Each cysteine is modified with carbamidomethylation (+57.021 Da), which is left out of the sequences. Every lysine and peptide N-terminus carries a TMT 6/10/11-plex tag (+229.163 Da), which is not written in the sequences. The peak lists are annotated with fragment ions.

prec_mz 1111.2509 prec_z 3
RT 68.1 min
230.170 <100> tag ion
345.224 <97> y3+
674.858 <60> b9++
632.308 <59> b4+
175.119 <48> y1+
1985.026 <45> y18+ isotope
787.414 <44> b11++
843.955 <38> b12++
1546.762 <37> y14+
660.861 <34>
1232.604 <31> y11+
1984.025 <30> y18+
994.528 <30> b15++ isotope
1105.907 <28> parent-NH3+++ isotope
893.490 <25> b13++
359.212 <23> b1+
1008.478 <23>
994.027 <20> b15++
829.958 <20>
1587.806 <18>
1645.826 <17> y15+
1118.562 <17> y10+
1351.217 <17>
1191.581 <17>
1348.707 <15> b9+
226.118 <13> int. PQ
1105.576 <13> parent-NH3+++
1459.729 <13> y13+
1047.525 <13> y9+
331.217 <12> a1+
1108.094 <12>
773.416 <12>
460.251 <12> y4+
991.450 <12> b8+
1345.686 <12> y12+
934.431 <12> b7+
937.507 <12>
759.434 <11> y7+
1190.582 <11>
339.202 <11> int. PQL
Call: EGTDSSQGKPQLVSNINACQSIVDAVR
Chance of being right: 0.99
Molecular formula: C133[13C]8H237N39[15N]2O49S
Matched intensity: 84%
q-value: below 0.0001
Precursor neutral mass: 3330.731 Da

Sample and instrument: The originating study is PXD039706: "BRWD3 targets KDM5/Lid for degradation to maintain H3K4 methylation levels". Organism: Drosophila melanogaster. The study asks how the Cul4-DDB1 substrate receptor BRWD3 controls H3K4 methylation in Drosophila. Anti-HA immunoprecipitates from embryos expressing BRWD3-HA and from Oregon-R control embryos (three biological replicates each) were TMT-labelled, pooled and analysed together to find BRWD3 interactors. Sample conditions: material: embryos; time: 18-24 h after egg laying; extract: anti-HA immunoprecipitation; mixed conditions: BRWD3-HA IP and Oregon-R control IP, 3 replicates each. Protein digestion was performed with trypsin. The peptide ions were fragmented by HCD; the mass spectrometer was Orbitrap Fusion.